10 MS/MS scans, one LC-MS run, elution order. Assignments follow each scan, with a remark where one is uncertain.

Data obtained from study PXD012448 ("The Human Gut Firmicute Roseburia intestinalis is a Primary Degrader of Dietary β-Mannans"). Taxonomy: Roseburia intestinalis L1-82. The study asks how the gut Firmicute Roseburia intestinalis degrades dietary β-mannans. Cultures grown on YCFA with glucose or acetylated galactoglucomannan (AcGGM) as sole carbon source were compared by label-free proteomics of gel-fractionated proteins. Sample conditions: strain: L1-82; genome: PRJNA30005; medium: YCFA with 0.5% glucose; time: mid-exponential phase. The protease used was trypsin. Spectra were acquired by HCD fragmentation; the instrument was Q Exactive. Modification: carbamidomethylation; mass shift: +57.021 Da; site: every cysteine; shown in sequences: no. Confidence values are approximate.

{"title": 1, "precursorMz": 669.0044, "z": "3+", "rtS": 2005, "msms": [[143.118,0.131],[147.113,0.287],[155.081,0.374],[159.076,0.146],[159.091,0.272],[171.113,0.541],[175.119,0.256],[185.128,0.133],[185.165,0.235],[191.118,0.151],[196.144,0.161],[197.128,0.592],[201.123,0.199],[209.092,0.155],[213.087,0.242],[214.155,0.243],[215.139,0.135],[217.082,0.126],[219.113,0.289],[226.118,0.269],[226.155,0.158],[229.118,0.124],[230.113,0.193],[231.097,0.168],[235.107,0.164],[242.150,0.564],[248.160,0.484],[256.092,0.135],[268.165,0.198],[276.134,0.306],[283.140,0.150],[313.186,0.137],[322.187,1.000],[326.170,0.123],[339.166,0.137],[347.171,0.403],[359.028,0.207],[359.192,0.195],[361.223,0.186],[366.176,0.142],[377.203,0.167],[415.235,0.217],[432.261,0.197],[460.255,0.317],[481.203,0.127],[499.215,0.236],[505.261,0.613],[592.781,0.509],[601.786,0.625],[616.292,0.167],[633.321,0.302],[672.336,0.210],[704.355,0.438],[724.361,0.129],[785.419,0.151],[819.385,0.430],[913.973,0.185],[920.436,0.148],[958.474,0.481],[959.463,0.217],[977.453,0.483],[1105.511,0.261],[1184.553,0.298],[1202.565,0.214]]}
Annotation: -
Possible sequences: none found
Precursor neutral mass: 2003.991 Da

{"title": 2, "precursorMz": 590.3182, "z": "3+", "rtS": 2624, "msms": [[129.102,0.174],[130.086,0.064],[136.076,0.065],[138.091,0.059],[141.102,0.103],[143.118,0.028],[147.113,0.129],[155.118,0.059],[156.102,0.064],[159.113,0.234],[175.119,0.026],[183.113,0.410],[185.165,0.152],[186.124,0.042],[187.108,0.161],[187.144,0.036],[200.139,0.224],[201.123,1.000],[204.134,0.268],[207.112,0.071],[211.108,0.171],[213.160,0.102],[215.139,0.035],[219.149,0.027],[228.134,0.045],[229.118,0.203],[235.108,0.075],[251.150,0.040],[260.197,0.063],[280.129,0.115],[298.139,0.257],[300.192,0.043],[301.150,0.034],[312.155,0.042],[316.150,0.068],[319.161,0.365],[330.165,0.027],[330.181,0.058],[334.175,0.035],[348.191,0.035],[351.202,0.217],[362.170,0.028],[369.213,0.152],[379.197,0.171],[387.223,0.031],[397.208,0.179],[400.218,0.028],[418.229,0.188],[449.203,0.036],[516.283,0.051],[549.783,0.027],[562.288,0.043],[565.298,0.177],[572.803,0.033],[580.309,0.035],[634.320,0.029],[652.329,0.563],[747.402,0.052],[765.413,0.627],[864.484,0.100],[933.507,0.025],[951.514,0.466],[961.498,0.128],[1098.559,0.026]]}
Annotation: -
Possible sequences: no peptide assigned
Precursor neutral mass: 1767.933 Da

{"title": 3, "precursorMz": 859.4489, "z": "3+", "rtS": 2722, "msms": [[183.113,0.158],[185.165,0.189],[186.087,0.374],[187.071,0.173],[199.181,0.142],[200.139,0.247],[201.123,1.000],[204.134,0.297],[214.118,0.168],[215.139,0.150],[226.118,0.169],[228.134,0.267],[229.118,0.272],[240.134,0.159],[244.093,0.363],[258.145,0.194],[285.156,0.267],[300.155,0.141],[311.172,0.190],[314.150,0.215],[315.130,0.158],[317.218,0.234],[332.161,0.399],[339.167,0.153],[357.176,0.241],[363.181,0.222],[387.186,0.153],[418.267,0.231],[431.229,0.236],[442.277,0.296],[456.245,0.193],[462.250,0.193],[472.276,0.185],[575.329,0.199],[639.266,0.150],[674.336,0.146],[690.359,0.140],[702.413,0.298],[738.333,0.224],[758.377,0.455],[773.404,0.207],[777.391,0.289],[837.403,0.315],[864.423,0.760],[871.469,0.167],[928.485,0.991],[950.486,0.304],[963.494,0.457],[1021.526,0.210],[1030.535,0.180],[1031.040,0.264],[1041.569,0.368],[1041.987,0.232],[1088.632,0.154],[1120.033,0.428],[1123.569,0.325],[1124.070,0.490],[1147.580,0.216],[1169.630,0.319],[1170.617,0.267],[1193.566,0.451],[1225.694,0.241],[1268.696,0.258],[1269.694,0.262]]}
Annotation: -
Possible sequences: not identified
Precursor neutral mass: 2575.325 Da

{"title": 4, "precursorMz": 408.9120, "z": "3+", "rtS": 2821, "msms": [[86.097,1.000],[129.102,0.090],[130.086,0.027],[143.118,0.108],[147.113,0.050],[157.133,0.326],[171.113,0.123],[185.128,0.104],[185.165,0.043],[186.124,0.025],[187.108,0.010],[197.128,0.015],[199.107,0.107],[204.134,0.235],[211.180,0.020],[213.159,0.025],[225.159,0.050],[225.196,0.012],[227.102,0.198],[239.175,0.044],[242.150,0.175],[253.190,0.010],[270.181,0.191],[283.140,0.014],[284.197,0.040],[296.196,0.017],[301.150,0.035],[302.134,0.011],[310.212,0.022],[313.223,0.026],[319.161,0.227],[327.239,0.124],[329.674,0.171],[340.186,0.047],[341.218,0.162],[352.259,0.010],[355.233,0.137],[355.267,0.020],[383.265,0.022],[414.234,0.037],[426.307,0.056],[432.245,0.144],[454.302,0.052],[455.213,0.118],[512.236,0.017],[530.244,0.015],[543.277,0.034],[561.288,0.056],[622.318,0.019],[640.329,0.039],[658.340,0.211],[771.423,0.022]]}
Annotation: -
Possible sequences: not identified
Precursor neutral mass: 1223.714 Da

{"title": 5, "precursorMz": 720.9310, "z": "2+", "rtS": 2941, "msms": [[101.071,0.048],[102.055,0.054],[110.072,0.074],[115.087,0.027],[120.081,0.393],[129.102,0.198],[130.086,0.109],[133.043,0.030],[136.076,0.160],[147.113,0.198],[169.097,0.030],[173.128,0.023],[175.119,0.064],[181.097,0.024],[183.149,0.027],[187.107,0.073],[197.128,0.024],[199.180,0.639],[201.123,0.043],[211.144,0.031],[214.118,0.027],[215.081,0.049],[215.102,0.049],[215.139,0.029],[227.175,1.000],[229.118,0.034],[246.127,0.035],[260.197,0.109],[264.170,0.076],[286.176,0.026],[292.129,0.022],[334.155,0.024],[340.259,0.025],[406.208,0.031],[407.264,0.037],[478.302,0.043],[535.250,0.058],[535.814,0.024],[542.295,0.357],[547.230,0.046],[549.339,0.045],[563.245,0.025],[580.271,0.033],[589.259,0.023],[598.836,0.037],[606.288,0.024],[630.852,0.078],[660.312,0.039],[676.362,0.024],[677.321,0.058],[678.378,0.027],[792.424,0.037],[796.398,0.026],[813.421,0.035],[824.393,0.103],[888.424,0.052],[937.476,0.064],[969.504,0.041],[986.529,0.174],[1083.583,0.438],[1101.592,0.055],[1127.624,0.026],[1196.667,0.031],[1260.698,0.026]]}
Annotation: -
Possible sequences: no confident match
Precursor neutral mass: 1439.847 Da

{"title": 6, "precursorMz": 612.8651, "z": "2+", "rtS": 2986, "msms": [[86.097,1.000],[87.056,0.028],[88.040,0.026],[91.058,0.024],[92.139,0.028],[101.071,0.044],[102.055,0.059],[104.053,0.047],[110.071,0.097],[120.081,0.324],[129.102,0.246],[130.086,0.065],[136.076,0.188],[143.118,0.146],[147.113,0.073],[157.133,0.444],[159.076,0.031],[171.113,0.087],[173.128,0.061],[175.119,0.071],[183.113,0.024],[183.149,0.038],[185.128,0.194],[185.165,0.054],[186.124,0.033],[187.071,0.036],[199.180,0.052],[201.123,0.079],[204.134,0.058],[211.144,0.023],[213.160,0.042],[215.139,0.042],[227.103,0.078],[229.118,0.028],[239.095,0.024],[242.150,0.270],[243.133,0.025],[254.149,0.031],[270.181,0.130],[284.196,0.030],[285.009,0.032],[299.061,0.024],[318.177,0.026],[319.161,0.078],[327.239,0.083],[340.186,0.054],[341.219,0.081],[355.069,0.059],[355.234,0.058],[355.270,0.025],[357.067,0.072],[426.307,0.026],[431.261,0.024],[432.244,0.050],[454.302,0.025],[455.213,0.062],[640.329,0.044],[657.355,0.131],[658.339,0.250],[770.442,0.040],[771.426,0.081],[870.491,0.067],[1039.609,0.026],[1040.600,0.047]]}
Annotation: -
Possible sequences: not identified
Precursor neutral mass: 1223.716 Da

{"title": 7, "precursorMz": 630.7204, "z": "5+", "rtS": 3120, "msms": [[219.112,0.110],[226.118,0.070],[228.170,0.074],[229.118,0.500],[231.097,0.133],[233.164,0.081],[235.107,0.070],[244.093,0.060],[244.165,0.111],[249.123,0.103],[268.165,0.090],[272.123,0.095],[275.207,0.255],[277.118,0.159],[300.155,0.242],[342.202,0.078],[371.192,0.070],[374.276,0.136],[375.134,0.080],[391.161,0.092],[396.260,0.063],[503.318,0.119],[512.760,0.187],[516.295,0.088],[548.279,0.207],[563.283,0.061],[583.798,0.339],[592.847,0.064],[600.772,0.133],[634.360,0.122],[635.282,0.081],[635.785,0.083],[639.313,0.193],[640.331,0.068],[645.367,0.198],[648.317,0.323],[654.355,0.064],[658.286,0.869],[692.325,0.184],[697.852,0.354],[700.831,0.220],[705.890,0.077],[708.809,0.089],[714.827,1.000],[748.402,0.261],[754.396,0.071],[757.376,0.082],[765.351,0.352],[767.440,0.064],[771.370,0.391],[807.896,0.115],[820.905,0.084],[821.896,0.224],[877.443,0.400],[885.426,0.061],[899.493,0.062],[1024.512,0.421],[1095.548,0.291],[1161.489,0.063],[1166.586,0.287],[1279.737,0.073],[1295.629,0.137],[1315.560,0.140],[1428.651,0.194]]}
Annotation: -
Possible sequences: unidentified
Precursor neutral mass: 3148.566 Da

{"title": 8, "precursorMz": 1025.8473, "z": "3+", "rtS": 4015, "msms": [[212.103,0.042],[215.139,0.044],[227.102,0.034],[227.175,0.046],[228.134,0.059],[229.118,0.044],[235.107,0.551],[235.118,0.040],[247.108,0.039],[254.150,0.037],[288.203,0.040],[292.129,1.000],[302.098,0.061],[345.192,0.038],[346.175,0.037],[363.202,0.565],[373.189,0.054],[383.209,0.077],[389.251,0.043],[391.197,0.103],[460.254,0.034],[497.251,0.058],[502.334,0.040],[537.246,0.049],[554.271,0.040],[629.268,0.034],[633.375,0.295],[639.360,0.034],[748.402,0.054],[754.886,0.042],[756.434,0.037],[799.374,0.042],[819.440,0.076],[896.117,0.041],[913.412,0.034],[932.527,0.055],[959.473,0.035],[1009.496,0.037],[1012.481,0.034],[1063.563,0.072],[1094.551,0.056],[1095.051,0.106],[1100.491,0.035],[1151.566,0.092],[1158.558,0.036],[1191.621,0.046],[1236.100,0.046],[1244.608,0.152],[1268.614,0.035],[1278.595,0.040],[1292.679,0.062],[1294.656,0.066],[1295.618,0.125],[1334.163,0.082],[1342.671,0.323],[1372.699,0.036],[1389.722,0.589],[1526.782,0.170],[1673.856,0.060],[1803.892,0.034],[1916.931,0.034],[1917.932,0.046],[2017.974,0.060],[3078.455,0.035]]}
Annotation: -
Possible sequences: no peptide assigned
Precursor neutral mass: 3074.520 Da

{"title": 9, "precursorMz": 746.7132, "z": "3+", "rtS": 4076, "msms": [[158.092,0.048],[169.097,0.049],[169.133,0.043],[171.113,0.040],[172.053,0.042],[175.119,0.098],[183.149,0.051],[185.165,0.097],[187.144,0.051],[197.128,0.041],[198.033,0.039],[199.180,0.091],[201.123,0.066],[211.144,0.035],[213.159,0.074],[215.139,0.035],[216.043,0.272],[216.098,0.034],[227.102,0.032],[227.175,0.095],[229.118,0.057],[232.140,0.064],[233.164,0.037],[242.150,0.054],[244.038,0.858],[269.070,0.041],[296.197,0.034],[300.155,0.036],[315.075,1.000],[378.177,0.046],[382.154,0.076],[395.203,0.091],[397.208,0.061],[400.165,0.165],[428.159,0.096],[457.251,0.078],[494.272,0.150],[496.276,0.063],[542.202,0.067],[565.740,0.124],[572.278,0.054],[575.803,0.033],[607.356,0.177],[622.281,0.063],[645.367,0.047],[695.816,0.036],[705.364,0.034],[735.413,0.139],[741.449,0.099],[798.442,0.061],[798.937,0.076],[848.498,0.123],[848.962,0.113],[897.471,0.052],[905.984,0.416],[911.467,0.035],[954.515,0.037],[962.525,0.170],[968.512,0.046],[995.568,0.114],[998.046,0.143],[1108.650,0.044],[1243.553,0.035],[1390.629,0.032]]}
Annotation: -
Possible sequences: no reliable match
Precursor neutral mass: 2237.118 Da

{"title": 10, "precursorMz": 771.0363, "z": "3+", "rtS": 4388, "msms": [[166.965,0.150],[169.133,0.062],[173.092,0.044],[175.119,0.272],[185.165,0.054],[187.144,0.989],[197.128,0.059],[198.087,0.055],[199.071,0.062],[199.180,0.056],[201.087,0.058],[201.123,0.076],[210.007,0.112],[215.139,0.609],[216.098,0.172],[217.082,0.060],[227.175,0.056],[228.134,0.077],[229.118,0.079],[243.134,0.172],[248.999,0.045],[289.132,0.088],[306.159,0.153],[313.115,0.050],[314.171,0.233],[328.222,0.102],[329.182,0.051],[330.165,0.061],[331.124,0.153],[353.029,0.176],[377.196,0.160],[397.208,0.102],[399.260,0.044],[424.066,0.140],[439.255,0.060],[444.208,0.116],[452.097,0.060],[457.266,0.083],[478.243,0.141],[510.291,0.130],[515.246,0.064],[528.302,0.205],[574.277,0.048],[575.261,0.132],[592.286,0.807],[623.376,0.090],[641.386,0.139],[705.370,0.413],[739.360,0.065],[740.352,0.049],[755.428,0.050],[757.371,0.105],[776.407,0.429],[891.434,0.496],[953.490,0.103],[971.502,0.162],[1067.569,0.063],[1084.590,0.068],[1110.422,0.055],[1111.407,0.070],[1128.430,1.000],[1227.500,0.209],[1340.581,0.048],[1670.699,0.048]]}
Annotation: -
Possible sequences: none found
Precursor neutral mass: 2310.087 Da